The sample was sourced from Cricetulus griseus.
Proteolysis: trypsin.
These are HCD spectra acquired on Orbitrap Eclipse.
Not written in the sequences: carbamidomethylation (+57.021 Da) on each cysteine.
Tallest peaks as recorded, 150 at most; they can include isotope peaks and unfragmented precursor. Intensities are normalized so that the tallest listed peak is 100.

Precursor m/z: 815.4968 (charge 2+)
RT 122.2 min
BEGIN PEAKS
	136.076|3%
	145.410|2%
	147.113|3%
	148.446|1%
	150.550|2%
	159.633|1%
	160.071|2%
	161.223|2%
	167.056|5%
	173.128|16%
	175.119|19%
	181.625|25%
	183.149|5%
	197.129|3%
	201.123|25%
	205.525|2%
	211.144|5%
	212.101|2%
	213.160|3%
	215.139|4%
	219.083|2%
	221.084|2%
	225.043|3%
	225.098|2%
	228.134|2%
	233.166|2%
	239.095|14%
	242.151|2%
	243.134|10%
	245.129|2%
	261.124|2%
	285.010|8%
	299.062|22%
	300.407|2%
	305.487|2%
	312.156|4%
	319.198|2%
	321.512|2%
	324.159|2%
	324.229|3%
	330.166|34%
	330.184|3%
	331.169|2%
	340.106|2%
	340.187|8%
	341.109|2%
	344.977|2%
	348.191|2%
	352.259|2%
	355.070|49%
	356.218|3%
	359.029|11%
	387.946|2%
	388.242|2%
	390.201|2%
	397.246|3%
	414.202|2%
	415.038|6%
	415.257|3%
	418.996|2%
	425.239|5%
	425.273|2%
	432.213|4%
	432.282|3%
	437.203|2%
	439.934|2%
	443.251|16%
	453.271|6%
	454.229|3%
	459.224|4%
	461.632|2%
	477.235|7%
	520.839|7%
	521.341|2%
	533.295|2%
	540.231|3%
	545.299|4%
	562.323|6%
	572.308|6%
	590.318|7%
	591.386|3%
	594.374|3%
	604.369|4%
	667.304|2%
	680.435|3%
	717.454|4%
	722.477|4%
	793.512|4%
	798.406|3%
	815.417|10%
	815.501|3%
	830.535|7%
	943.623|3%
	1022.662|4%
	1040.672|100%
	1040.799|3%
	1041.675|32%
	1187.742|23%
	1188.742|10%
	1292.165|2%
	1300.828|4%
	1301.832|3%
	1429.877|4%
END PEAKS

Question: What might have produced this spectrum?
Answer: SLELFPIILTALATK
Est. probability: 99%

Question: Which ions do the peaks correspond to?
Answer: 1040.672: y(10); 330.166: b(3); 1041.675: y(10) iso1; 201.123: b(2); 1187.742: y(11); 443.251: b(4); 173.128: a(2); 243.134: LE internal; 1188.742: y(11) iso1; 830.535: y(8); 520.839: y(10)^2+; 590.318: b(5); 562.323: a(5); 572.308: b(5)-H2O; 211.144: PI internal; 183.149: PI-CO internal; 425.239: b(4)-H2O; 1022.662: y(10)-H2O; 1429.877: y(13); 215.139: LT internal; 717.454: y(7); 604.369: y(6); 312.156: b(3)-H2O; 1300.828: y(12); 197.129: LT-H2O internal; 432.282: y(4); 594.374: y(11)^2+; 147.113: y(1); 356.218: LEL internal; 815.501: precursor^2+; 943.623: y(9); 324.229: PII internal; 1301.832: y(12) iso1; 415.257: y(4)-NH3; 390.201: ELF internal; 521.341: y(10)^2+ iso1; 319.198: y(3); 245.129: FP internal; 331.169: b(3) iso1

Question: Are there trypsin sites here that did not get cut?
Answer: Missed cleavages: none.

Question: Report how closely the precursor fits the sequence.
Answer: We calculate m/z 815.4949, so the error is +2.3 ppm.

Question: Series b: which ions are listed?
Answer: b2, b3, b4 and b5.